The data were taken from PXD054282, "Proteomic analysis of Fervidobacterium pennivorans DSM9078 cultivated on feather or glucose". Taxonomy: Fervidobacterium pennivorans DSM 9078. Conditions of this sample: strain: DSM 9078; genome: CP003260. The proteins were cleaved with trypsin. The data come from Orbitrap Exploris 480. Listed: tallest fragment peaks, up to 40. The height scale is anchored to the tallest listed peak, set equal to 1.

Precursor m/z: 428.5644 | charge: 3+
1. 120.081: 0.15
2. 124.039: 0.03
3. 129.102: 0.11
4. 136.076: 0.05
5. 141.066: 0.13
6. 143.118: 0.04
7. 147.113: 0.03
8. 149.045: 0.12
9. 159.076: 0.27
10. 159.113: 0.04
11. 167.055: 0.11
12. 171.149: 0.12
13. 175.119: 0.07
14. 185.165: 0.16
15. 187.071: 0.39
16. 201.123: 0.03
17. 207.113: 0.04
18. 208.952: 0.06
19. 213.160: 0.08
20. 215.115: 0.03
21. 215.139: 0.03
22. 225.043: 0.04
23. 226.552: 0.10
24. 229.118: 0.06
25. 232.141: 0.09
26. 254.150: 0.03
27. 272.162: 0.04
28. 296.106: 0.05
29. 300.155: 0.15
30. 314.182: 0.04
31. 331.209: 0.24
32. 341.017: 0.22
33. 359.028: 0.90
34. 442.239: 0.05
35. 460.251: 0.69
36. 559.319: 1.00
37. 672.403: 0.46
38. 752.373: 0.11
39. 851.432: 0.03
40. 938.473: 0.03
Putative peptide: VVFSVSC(+57.02)TTRK
Assignment confidence: 90%
Modifications: carbamidomethylation on C7; Chemical formula: C55H94N16O17S; Mass error: +0.8 ppm; Matched intensity: 9%; Cleavages seen: 4 of 10; From protein: Guanylate kinase (gmk, H9UER8); Position in protein: 43-53; Taxon: Fervidobacterium pennivorans; Measured neutral mass: 1282.671 Da
Labelled peaks:
imm(F)	120.08
y1-H2O	129.10
y1	147.11
a2	171.15
y6	752.37
y7	851.43
y8	938.47